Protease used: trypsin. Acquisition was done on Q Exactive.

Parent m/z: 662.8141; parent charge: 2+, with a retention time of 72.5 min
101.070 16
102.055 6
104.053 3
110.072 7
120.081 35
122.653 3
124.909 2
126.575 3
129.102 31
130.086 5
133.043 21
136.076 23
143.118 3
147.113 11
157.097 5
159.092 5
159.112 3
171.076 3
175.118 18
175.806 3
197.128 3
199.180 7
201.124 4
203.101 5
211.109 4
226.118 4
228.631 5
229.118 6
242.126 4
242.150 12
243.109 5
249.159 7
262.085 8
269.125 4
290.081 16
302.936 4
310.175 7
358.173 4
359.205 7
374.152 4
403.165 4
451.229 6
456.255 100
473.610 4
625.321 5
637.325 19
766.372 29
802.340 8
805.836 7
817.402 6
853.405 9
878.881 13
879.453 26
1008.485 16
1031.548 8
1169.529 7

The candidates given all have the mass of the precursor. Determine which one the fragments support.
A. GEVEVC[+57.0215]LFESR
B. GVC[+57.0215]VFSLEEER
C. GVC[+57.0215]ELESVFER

(C)
Compare the matched b and y ions: 1 for A, 3 for B and 7 for C.

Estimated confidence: confident
Peak identities: 102.06 imm(E), 120.08 imm(F), 129.10 a_2, 133.04 imm(C(cam)), 157.10 b_2, 175.12 y_1, 403.17 internal C[+57.0215]EL, 451.23 y_3, 637.33 y_5, 766.37 y_6, 879.45 y_7, 1008.49 y_8